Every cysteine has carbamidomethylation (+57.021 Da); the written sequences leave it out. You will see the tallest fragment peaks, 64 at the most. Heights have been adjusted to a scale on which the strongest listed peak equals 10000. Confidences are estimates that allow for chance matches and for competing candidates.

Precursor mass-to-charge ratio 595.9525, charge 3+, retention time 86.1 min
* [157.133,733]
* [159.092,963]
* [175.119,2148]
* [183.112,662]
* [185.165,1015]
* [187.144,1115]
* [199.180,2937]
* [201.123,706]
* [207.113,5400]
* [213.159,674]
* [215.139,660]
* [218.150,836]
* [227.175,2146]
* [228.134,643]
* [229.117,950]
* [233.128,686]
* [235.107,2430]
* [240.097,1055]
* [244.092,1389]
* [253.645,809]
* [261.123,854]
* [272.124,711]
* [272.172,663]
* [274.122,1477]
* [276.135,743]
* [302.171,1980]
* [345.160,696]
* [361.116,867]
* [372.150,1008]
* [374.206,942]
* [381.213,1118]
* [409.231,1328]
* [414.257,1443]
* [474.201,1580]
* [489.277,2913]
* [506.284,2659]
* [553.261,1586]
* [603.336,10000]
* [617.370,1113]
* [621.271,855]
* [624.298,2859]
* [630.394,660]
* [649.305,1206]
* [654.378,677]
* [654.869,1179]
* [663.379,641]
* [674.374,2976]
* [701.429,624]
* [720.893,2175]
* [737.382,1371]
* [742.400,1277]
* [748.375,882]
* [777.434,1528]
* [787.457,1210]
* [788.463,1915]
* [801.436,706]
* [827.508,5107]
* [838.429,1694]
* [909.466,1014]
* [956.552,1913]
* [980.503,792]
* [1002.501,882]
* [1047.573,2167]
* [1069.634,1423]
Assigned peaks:
- 218.150: y2+ +AK
- 381.213: y3+ +Y
- 553.261: y5+ +GD
- 624.298: y6+ +A
- 737.382: y7+ +L
- 838.429: y8+ +T
- 909.466: y9+ +A
- 274.122: b2+ +LC
- 345.160: b3+ +A
- 474.201: b4+ +E
- 621.271: b5+ +F
- 201.123: y2-NH3+
Peptide: LCAEFQQATLAGDYAK [0.99]
Modified residues: only the fixed ones
Molecular formula: C78H120N20O26S
Precursor mass error: -2.6 ppm
Explained intensity: 16%
Backbone bonds with an ion: 11 of 15
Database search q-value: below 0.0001
Measured neutral mass: 1784.836 Da
Probable co-eluting peptide: AYLDQQLEPLKGAVSR [z=3] - y1+ 175.119, b2+ 235.107, y5+ 489.277, y6+ 617.370, y8+ 827.508, y9+ 956.552, y10+ 1069.634

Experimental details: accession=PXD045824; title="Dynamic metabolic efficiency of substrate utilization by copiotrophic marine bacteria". Organisms in this study: Alteromonas macleodii and Ruegeria pomeroyi DSS-3. Recorded for this sample: strain: DSS-3; material: cells; medium: acetate. Protein digestion was performed with trypsin. Instrument of acquisition: Orbitrap Fusion.